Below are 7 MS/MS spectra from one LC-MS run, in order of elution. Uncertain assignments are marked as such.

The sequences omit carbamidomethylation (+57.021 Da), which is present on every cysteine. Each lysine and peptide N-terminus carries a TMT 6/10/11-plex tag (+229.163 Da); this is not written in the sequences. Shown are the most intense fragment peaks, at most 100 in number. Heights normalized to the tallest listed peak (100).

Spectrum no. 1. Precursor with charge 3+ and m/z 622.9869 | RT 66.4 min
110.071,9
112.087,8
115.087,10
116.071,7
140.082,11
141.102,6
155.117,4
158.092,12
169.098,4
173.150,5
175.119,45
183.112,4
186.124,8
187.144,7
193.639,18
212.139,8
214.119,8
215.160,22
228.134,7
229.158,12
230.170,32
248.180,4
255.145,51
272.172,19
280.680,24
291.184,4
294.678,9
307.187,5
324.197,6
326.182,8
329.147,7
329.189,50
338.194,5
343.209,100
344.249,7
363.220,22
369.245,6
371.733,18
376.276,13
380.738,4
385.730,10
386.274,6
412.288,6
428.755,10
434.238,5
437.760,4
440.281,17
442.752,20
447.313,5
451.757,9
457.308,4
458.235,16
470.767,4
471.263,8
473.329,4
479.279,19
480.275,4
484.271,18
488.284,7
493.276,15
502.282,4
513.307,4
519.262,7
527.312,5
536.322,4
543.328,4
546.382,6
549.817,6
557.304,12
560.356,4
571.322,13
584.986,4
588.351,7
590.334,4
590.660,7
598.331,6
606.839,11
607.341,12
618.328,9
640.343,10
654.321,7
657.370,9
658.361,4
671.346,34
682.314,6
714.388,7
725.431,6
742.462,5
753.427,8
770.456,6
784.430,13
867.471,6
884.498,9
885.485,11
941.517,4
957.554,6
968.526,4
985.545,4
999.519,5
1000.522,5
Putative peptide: RAMS[Phospho]LNTLNVDAPR (0.99)
Chemical formula: C72[13C]4H133N23[15N]O26PS | Calculated monoisotopic mass: 1865.9386 Da | Bonds covered: 12 of 13 | Residues whose order the peaks leave open: S4-L5
Annotation: 343.209 [y3], 255.145 [y2-NH3], 329.189 [b4-H3PO4 2+], 175.119 [y1], 671.346 [y6], 230.170 [tag ion], 442.752 [b6-H3PO4 2+], 272.172 [y2], 193.639 [b1 2+], 440.281 [b2-NH3], 458.235 [y4], 493.276 [b7-H3PO4 2+], 784.430 [y7], 571.322 [b3-NH3], 158.092 [y1-NH3], 229.158 [b2 2+], 607.341 [b9-H3PO4 2+ isotope], 557.304 [y5], 606.839 [b9-H3PO4 2+], 885.485 [y8], 385.730 [b5-H3PO4 2+], 294.678 [b3 2+], 884.498 [b6-H3PO4], 657.370 [b4-H3PO4], 186.124 [internal NV-CO], 214.119 [internal NV], 326.182 [y3-NH3], 112.087 [immonium R-NH3], 228.134 [internal LN], 654.321 [y6-NH3], 329.147 [internal NVD], 588.351 [b3], 867.471 [y8-H2O], 549.817 [b8-H3PO4 2+], 770.456 [b5-H3PO4], 386.274 [b1], 141.102 [internal AP-CO], 434.238 [y8-H2O 2+], 1000.522 [y9 isotope], 999.519 [y9], 985.545 [b7-H3PO4], 169.098 [internal AP], 560.356 [a3], 457.308 [b2]

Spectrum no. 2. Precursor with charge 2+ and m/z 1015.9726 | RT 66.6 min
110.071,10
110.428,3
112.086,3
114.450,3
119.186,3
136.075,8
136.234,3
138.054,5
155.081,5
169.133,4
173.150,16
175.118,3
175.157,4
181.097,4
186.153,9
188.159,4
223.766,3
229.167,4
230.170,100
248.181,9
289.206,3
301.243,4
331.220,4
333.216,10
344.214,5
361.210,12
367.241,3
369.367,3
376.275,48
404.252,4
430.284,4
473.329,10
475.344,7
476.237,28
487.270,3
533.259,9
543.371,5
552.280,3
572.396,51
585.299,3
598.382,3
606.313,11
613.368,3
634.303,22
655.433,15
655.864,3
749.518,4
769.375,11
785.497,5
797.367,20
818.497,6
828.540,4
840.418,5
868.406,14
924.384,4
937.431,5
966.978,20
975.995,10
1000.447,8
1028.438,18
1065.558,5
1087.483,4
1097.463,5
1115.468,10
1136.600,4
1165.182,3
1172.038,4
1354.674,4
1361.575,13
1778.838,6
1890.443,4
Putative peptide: MDGTYACSYT[Phospho]PVK (0.99)
Chemical formula: C80[13C]8H138N17[15N]2O29PS2 | Calculated monoisotopic mass: 2029.9296 Da | Bonds covered: 11 of 12 | Residues whose order the peaks leave open: Y9-T10
Annotation: 230.170 [tag ion], 572.396 [y3], 376.275 [y1], 476.237 [b2], 634.303 [b4], 966.978 [precursor-H3PO4 2+], 797.367 [b5], 1028.438 [b7], 655.433 [y4-H3PO4], 868.406 [b6], 1361.575 [b10-H3PO4], 361.210 [b1], 769.375 [a5], 606.313 [a4], 333.216 [a1], 1115.468 [b8], 533.259 [b3], 136.075 [immonium Y], 1000.447 [a7], 475.344 [y2], 818.497 [y5-H3PO4], 1065.558 [y7-H3PO4], 1097.463 [b8-H2O], 1136.600 [y8-H3PO4]

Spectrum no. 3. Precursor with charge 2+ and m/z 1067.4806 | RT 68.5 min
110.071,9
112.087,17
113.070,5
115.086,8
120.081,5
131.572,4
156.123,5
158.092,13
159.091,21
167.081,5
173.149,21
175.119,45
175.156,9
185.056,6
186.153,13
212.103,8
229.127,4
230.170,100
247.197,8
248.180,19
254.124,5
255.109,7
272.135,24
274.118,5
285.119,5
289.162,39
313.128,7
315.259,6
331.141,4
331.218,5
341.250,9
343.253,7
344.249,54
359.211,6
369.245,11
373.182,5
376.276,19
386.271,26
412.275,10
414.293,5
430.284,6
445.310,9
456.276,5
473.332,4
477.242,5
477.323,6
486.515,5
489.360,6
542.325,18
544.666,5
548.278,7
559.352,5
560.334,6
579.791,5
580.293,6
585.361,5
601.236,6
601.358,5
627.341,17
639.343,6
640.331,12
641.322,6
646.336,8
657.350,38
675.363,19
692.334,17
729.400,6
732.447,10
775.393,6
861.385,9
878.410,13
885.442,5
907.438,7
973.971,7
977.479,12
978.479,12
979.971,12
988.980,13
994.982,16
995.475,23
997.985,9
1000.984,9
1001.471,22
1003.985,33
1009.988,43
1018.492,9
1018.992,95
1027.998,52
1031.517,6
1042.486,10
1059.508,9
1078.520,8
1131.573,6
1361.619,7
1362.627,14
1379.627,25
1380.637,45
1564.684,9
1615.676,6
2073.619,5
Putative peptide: RSSDS[Phospho]WEVWGSASTNR (0.50) or RSS[Phospho]DSWEVWGSASTNR (0.40) or RS[Phospho]SDSWEVWGSASTNR (0.05)
These differ only in where the modification sits.
Annotation (first sequence): 230.170 [tag ion], 175.119 [y1], 289.162 [y2], 657.350 [b4-H2O], 386.271 [b1], 272.135 [y2-NH3], 159.091 [immonium W], 675.363 [b4], 542.325 [b3-H2O], 692.334 [y7], 112.087 [immonium R-NH3], 878.410 [y8], 158.092 [y1-NH3], 978.479 [y9 isotope], 977.479 [y9], 445.310 [a2], 1018.492 [precursor-H3PO4 2+], 1059.508 [b7-H3PO4], 861.385 [y8-NH3], 313.128 [internal WGS-H2O], 1361.619 [y12-H3PO4], 548.278 [y5], 560.334 [b3], 580.293 [b8-H3PO4 2+ isotope], 477.242 [y4], 456.276 [b2-NH3], 373.182 [y3-NH3], 579.791 [b8-H3PO4 2+], 331.141 [internal WGS]

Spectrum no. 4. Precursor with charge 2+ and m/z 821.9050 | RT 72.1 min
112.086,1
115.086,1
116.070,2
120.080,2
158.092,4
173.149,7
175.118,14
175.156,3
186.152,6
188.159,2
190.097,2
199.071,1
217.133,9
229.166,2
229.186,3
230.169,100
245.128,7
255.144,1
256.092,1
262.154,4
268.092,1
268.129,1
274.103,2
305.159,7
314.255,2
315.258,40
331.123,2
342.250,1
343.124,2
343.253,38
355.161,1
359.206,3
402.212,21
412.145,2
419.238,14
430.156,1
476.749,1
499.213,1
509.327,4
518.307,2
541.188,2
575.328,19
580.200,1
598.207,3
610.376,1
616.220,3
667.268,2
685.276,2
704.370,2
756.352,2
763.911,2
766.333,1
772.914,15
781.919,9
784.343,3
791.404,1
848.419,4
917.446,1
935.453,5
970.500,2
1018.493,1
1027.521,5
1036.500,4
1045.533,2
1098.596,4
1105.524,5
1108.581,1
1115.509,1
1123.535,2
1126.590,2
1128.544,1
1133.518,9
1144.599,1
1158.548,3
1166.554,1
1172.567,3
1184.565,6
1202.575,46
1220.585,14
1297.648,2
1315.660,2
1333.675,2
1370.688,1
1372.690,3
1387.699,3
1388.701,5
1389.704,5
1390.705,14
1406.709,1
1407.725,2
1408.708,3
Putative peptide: LPS[Phospho]TSGSEGVPFR (0.95)
Chemical formula: C66[13C]4H113N17[15N]O25P | Calculated monoisotopic mass: 1641.7966 Da | Bonds covered: 10 of 12 | Residues whose order the peaks leave open: P2-S3, P11-F12
Annotation: 230.169 [tag ion], 1202.575 [y12-H3PO4], 315.258 [a1], 343.253 [b1], 402.212 [y3-NH3], 575.328 [y5], 772.914 [precursor-H3PO4 2+], 175.118 [y1], 419.238 [y3], 217.133 [internal PF-CO], 305.159 [y2-NH3], 245.128 [internal PF], 1027.521 [b9-H3PO4], 935.453 [y9], 1105.524 [y11-H3PO4], 509.327 [b3-H3PO4], 1036.500 [y10], 158.092 [y1-NH3], 848.419 [y8], 970.500 [b8-H3PO4], 518.307 [y4], 1126.590 [b10-H3PO4], 274.103 [internal GSE], 120.080 [immonium F], 704.370 [y6], 331.123 [internal GSEG], 610.376 [b4-H3PO4], 112.086 [immonium R-NH3], 256.092 [internal GSE-H2O], 791.404 [y7], 1018.493 [y10-H2O], 917.446 [y9-H2O]

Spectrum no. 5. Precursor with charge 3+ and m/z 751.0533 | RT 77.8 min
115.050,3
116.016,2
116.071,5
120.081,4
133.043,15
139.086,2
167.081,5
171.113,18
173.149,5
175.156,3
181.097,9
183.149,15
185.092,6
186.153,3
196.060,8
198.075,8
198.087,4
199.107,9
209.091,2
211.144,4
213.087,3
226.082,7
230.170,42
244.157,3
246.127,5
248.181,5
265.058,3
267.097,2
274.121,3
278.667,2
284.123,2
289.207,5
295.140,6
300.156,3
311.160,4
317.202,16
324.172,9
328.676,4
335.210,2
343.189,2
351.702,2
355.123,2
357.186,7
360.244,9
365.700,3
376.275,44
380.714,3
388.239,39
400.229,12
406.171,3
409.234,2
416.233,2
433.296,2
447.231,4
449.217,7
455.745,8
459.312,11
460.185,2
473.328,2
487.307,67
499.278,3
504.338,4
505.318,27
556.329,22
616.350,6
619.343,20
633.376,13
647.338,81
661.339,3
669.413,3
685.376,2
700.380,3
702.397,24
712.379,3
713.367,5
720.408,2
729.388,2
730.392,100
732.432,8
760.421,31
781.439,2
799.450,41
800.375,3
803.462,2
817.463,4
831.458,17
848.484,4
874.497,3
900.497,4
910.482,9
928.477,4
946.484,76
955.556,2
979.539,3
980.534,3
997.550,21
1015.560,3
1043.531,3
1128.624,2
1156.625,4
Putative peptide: SAVCIADPLPTPS[Phospho]QEK (0.98)
Chemical formula: C89[13C]8H162N21[15N]2O33PS | Calculated monoisotopic mass: 2250.1373 Da | Bonds covered: 14 of 15 | Residues whose order the peaks leave open: P10-T11
Annotation: 647.338 [b4], 946.484 [b7], 487.307 [b3], 376.275 [y1], 230.170 [tag ion], 799.450 [y5-H3PO4], 388.239 [b2], 760.421 [b5], 505.318 [y2], 702.397 [y4-H3PO4], 997.550 [y7-H3PO4], 619.343 [a4], 171.113 [internal AV], 831.458 [b6], 317.202 [b1], 183.149 [internal PL-CO], 133.043 [immonium C(cam)], 633.376 [y3], 400.229 [y5-H3PO4 2+], 459.312 [a3], 360.244 [a2], 199.107 [internal PT], 181.097 [internal PT-H2O], 449.217 [y5 2+], 616.350 [y3-NH3], 185.092 [internal DP-CO], 246.127 [internal CI-CO], 289.207 [a1], 211.144 [internal PL], 1156.625 [b9], 900.497 [y6-H3PO4], 928.477 [b7-H2O], 300.156 [internal IAD], 265.058 [internal PS[Phospho]], 213.087 [internal DP], 1043.531 [b8], 499.278 [y7-H3PO4 2+], 244.157 [y2-H2O 2+], 800.375 [y4], 274.121 [internal CI], 1128.624 [a9], 351.702 [y4-H3PO4 2+], 803.462 [a6], 284.123 [internal ADP], 460.185 [internal CIAD]

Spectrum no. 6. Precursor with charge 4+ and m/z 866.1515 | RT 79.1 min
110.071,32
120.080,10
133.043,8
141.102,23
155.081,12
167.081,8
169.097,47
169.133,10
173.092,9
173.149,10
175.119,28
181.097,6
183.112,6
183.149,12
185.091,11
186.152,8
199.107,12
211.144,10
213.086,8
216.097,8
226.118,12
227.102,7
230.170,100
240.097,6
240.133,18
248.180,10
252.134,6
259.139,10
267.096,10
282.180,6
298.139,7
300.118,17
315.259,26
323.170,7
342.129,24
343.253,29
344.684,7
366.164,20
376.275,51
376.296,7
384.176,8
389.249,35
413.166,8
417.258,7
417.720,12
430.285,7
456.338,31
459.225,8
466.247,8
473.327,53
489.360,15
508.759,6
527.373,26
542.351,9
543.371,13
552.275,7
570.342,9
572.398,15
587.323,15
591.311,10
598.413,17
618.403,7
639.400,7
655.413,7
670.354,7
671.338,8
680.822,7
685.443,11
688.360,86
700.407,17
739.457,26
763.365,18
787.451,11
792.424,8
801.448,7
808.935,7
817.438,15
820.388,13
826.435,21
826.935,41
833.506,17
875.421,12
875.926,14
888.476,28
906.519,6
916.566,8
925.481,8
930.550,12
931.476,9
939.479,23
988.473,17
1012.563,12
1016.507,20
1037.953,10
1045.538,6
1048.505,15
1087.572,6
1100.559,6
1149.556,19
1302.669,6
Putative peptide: LLAASGSNS[Phospho]PTRSES[Phospho]PEPAATCSLPSDLTR (0.35) or LLAASGS[Phospho]NSPTRSES[Phospho]PEPAATCSLPSDLTR (0.20) or LLAASGSNS[Phospho]PTRS[Phospho]ESPEPAATCSLPSDLTR (0.10) or LLAASGSNS[Phospho]PT[Phospho]RSESPEPAATCSLPSDLTR (0.05)
These differ only in where the modification sits.
Annotation (first sequence): 230.170 [tag ion], 688.360 [y6], 389.249 [y3], 456.338 [b2], 343.253 [b1], 888.476 [y8], 175.119 [y1], 315.259 [a1], 527.373 [b3], 1149.556 [y10], 240.133 [internal PAA], 598.413 [b4], 988.473 [b17-H3PO4 2+], 300.118 [internal PSD], 1048.505 [y9], 875.926 [b15-H3PO4 2+ isotope], 1012.563 [b9-H3PO4], 875.421 [b15-H3PO4 2+], 685.443 [b5], 591.311 [y5], 259.139 [y2-NH3], 671.338 [y6-NH3], 216.097 [internal ASG], 133.043 [immonium C(cam)], 670.354 [y6-H2O], 801.448 [y7], 298.139 [internal EPA], 344.684 [y6 2+]

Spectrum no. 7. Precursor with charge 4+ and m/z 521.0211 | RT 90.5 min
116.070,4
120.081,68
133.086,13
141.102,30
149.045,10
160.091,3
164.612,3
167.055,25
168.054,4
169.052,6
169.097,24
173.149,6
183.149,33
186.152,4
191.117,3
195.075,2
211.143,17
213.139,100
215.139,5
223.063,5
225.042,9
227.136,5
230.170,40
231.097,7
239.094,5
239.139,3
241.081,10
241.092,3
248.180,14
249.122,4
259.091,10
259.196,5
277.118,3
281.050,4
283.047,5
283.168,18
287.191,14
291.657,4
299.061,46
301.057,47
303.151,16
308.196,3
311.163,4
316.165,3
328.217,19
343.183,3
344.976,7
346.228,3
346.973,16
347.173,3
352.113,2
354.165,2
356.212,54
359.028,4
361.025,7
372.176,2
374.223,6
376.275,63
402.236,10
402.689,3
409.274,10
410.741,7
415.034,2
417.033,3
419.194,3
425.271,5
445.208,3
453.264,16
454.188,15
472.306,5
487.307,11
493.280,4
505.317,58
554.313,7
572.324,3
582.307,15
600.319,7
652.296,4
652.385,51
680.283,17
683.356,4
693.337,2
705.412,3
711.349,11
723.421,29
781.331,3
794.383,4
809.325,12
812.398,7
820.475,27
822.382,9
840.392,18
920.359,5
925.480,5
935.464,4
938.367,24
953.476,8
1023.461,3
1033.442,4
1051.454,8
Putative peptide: GS[Phospho]PEEELPLPAFEK (0.99)
Chemical formula: C86[13C]8H148N17[15N]2O31P | Calculated monoisotopic mass: 2080.0535 Da | Bonds covered: 11 of 13 | Residues whose order the peaks leave open: P3-E4, P8-L9
Annotation: 120.081 [immonium F], 376.275 [y1], 505.317 [y2], 356.212 [b2-H3PO4], 652.385 [y3], 230.170 [tag ion], 183.149 [internal LP-CO], 141.102 [internal PA-CO], 723.421 [y4], 820.475 [y5], 169.097 [internal PA], 938.367 [b6], 840.392 [b6-H3PO4], 211.143 [internal LP], 680.283 [b4], 453.264 [b3-H3PO4], 582.307 [b4-H3PO4], 454.188 [b2], 287.191 [b1], 809.325 [b5], 711.349 [b5-H3PO4], 487.307 [y2-H2O], 259.091 [internal EE], 241.081 [internal EE-H2O], 1051.454 [b7], 953.476 [b7-H3PO4], 410.741 [y5 2+], 231.097 [internal EE-CO], 259.196 [a1], 920.359 [b6-H2O], 1033.442 [b7-H2O], 249.122 [internal FE-CO], 316.165 [internal PAF], 781.331 [a5], 308.196 [internal PLP], 705.412 [y4-H2O], 277.118 [internal FE], 1023.461 [a7], 445.208 [internal PAFE], 354.165 [internal EEL-H2O], 372.176 [internal EEL]

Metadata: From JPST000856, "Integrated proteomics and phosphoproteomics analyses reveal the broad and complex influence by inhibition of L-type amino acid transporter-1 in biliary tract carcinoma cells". The sample was prepared from Homo sapiens. The sample: strain: HuCCT1; material: biliary tract cancer cells; extract: IMAC phosphopeptide enrichment. Protease for the digest: trypsin. The mass spectrometer was Q Exactive.